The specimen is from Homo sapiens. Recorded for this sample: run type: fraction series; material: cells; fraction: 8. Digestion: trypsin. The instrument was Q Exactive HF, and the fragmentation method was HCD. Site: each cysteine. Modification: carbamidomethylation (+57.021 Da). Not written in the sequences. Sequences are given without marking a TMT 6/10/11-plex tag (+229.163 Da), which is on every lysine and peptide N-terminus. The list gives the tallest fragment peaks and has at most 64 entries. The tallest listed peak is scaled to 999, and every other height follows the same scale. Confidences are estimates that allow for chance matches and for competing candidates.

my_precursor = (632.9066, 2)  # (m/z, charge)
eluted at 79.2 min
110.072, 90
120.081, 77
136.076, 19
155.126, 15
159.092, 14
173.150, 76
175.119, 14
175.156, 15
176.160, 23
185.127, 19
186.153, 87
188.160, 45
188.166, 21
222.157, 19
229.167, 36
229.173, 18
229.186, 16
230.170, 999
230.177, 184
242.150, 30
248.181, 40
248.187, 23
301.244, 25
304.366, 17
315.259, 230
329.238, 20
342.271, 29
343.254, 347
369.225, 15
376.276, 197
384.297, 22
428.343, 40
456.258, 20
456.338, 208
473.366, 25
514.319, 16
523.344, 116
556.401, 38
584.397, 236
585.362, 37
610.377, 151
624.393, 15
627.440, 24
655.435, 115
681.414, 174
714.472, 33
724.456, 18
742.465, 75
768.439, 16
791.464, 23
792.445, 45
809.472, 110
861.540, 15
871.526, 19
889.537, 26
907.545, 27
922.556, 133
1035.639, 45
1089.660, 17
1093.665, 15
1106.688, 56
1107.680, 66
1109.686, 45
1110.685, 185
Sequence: LLQASFK - confident, 99%
Monoisotopic mass: 1263.7957 Da; Intensity explained: 70%; Species: Homo sapiens; Observed mass: 1263.799 Da
Annotated peaks:
mz,ion
376.276,y1
523.344,y2
610.377,y3
681.414,y4
809.472,y5
922.556,y6
343.254,b1
456.338,b2
584.397,b3
655.435,b4
742.465,b5
889.537,b6
791.464,y5-H2O
792.445,y5-NH3
724.456,b5-H2O
871.526,b6-H2O
315.259,a1
428.343,a2
556.401,a3
627.440,a4
714.472,a5
861.540,a6
624.393,precursor-NH3(2+)
242.150,int. LQ
120.081,Imm-F
230.170,tag ion